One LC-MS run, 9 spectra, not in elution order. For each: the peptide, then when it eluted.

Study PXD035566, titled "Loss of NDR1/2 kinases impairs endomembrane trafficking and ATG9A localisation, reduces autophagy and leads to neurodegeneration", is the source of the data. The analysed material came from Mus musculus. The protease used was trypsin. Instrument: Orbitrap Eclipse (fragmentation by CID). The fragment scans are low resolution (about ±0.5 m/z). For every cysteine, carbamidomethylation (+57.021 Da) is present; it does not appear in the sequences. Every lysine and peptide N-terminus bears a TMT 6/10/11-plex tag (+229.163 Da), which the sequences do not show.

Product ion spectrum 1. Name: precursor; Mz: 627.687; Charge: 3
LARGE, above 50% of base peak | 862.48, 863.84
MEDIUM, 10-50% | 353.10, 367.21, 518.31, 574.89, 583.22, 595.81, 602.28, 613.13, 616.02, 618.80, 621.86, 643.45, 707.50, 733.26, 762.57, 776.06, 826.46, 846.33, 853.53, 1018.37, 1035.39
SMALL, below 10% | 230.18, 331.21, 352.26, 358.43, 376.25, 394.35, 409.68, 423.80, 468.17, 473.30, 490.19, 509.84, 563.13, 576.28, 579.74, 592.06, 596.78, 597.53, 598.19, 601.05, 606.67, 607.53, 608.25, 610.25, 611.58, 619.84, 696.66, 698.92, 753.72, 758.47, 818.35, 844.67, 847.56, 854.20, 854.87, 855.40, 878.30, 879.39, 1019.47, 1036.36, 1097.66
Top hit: THQHIPYRENK
Match probability: 0.99
Annotation:
331.21 → b1
367.21 → b4++
376.25 → y1
468.17 → b2
490.19 → y2
518.31 → y6++
574.89 → y7++
602.28 → y3-NH3
621.86 → p-H2O+++
643.45 → y8++
707.50 → y9++
733.26 → b4
776.06 → y10++
846.33 → b5
1035.39 → y6
1036.36 → y6 isotope
tR = 26.0 min

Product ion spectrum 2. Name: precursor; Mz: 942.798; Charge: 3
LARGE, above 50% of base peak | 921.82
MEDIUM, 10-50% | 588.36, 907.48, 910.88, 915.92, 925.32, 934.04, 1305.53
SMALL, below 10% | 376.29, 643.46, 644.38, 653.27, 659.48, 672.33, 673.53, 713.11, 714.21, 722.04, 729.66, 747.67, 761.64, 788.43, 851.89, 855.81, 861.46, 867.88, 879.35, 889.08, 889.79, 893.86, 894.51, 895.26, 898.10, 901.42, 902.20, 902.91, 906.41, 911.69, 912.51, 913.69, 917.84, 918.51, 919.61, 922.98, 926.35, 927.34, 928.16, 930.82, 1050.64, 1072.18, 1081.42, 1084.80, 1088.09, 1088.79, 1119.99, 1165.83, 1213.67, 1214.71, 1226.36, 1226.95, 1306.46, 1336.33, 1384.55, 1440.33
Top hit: TLAQAM[Oxidation]MYTQHPEQYEAPDK
Match probability: 0.85
Alternatives: TLAQAMM[Oxidation]YTQHPEQYEAPDK [0.15]
Annotation for the first candidate:
376.29 → y1
588.36 → y3
643.46 → b4
659.48 → y4
722.04 → y10++
788.43 → y5
861.46 → b6
1119.99 → b17++
1305.53 → y9
1306.46 → y9 isotope
1384.55 → b10
tR = 76.9 min

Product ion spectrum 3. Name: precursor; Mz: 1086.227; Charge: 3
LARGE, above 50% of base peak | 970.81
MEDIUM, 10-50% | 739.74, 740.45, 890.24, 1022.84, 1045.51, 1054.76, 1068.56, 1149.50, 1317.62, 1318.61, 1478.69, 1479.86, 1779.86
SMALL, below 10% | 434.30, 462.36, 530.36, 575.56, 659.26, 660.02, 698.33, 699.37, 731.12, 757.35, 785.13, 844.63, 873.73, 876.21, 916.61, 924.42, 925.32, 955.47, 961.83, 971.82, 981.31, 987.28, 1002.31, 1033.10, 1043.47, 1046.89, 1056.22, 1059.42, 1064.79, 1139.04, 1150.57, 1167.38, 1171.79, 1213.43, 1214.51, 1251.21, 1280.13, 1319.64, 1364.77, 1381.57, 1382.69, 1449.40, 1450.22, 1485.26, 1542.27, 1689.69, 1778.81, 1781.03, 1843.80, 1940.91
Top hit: HYPAPEGPAPAPPGPLPPAPNSGTGPSGVAGGR
Match probability: 0.99
Annotation:
530.36 → b2
659.26 → b11++
698.33 → b4
699.37 → b4 isotope
739.74 → y17++
757.35 → y9
890.24 → b16++
924.42 → b6
925.32 → b6 isotope
970.81 → y22++
981.31 → b7
1022.84 → b19++
1045.51 → y24-H2O++
1054.76 → y24++
1139.04 → y26++
1149.50 → b9
1150.57 → b9 isotope
1213.43 → y14
1214.51 → y14 isotope
1280.13 → y29++
1317.62 → b11
1318.61 → b11 isotope
1381.57 → y16
1382.69 → y16 isotope
1449.40 → b29++
1478.69 → y17
1479.86 → y17 isotope
1778.81 → b16
1779.86 → b16 isotope
tR = 75.0 min

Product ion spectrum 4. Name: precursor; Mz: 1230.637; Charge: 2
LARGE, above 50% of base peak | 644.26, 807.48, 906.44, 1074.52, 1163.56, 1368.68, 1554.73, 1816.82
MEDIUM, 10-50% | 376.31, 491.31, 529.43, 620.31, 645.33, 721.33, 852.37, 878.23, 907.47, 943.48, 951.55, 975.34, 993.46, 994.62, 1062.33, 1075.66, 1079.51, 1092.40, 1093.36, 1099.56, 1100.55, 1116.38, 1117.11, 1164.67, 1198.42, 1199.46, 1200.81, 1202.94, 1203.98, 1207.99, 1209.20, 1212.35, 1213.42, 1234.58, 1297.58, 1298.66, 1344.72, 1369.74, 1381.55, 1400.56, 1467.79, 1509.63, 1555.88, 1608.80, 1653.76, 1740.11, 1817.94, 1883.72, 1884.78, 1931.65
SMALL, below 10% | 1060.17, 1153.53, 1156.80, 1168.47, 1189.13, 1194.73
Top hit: VAEDYVSVAAFQVMTEDK
Match probability: 0.99
Annotation:
376.31 → y1
491.31 → y2
620.31 → y3
644.26 → b4
645.33 → b4 isotope
721.33 → y4
807.48 → b5
852.37 → y5
906.44 → b6
907.47 → b6 isotope
951.55 → y6
993.46 → b7
994.62 → b7 isotope
1074.52 → b8-H2O
1075.66 → b8-H2O isotope
1079.51 → y7
1092.40 → b8
1093.36 → b8 isotope
1163.56 → b9
1164.67 → b9 isotope
1234.58 → b10
1297.58 → y9
1298.66 → y9 isotope
1368.68 → y10
1369.74 → y10 isotope
1381.55 → b11
1467.79 → y11
1509.63 → b12
1554.73 → y12
1555.88 → y12 isotope
1608.80 → b13
1653.76 → y13
1816.82 → y14
1817.94 → y14 isotope
tR = 149.0 min

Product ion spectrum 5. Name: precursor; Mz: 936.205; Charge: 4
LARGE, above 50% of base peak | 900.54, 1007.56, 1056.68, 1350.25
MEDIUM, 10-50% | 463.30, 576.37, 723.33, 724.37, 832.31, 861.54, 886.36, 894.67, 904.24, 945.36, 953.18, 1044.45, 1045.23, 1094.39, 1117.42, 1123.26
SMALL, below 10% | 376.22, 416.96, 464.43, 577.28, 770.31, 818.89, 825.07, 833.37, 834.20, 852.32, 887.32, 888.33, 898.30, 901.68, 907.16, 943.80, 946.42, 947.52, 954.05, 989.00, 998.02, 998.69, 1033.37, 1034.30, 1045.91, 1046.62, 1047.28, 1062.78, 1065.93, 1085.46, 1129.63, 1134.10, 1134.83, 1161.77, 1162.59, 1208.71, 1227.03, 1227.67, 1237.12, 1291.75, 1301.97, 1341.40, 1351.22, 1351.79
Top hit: CQQEGLVPEGSADEERDHWQQFYFLSK
Match probability: 0.99
Annotation:
376.22 → y1
463.30 → y2
464.43 → y2 isotope
576.37 → y3
577.28 → y3 isotope
723.33 → y4
724.37 → y4 isotope
832.31 → b5
833.37 → b5 isotope
886.36 → y5
887.32 → y5 isotope
900.54 → y20+++
904.24 → b21+++
945.36 → b6
946.42 → b6 isotope
998.02 → y13-H2O++
1033.37 → y6
1044.45 → b7
1134.10 → b18++
1161.77 → y7
1227.03 → b19++
tR = 112.6 min

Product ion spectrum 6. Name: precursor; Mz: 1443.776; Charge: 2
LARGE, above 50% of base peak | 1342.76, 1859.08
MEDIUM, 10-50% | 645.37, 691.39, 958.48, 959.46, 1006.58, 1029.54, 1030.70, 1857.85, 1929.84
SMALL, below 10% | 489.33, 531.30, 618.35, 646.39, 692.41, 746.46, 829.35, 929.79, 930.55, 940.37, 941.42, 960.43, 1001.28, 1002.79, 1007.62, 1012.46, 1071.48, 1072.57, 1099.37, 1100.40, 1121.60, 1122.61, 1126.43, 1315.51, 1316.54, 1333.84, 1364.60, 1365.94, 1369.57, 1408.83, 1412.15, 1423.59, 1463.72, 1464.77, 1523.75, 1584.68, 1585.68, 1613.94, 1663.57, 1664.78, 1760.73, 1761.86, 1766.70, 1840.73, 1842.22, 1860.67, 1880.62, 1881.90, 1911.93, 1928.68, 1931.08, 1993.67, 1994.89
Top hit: TSINPSEAPPSIVNEDFLQELK
Match probability: 0.99
Annotation:
489.33 → y2
531.30 → b3
618.35 → y3
645.37 → b4
646.39 → b4 isotope
746.46 → y4
829.35 → b6
940.37 → b7-H2O
958.48 → b7
959.46 → b7 isotope
1006.58 → y6
1007.62 → y6 isotope
1012.46 → b8-NH3
1029.54 → b8
1030.70 → b8 isotope
1121.60 → y7
1122.61 → y7 isotope
1126.43 → b9
1364.60 → y9
1423.59 → b12
1463.72 → y10
1857.85 → y14
1911.93 → y15-NH3
tR = 144.2 min

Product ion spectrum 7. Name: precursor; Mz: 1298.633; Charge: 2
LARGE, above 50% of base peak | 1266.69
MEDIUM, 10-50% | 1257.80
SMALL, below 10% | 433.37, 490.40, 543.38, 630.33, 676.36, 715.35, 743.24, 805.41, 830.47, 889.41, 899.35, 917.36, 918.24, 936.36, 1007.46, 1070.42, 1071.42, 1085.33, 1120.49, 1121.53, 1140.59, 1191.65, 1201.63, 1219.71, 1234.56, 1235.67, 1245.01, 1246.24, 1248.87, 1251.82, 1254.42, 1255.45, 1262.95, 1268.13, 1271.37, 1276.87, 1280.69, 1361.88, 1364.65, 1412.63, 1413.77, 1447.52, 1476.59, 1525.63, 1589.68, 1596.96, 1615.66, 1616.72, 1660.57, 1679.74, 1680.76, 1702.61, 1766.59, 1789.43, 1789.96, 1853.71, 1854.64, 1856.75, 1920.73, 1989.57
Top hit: SPESLSSPAM[Oxidation]EDLAMEWGGK
Match probability: 0.99
Annotation:
543.38 → b3
676.36 → y4
743.24 → b5
830.47 → b6
899.35 → b7-H2O
917.36 → b7
918.24 → b7 isotope
936.36 → y6
1007.46 → y7
1120.49 → y8
1121.53 → y8 isotope
1140.59 → y19++
1235.67 → y9
1476.59 → b12
1679.74 → y13
1680.76 → y13 isotope
tR = 117.4 min

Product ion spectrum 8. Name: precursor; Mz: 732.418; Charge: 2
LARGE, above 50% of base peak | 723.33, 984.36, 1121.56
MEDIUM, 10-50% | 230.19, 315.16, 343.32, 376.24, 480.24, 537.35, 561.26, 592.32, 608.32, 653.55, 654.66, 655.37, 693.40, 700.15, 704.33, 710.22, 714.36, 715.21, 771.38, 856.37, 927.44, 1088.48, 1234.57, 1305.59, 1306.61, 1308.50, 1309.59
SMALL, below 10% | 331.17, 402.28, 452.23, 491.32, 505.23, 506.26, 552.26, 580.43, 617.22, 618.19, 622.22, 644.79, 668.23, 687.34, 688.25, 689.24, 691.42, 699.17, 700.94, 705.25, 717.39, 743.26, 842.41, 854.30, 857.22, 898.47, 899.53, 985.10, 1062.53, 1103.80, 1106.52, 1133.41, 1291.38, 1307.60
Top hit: IHGAYTSEK
Match probability: 0.99
Annotation:
315.16 → a1
343.32 → b1
376.24 → y1
452.23 → a2
480.24 → b2
505.23 → y2
537.35 → b3
552.26 → y8-H2O++
561.26 → y8++
580.43 → a4
592.32 → y3
608.32 → b4
693.40 → y4
723.33 → p-H2O++
771.38 → b5
856.37 → y5
857.22 → y5 isotope
927.44 → y6
984.36 → y7
1088.48 → b8
1121.56 → y8
tR = 34.7 min

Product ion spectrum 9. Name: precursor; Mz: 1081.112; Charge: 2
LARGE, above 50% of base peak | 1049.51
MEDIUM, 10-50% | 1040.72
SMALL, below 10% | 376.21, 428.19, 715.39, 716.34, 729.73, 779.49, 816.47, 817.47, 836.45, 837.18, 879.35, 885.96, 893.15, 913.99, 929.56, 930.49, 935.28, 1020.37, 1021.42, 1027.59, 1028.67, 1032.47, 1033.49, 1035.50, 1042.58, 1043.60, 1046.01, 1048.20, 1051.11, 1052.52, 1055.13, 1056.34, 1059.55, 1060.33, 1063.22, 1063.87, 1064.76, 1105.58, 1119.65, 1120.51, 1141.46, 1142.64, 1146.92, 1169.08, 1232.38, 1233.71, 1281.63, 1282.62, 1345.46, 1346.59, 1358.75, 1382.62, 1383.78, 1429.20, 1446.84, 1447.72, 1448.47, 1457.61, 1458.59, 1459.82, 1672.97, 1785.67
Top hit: M[Oxidation]IENASEVLITPLEK
Match probability: 0.99
Annotation:
376.21 → y1
715.39 → y4
816.47 → y5
836.45 → y13++
893.15 → y14++
929.56 → y6
930.49 → y6 isotope
1042.58 → y7
1043.60 → y7 isotope
1119.65 → b8
1120.51 → b8 isotope
1446.84 → b11
1447.72 → b11 isotope
tR = 121.1 min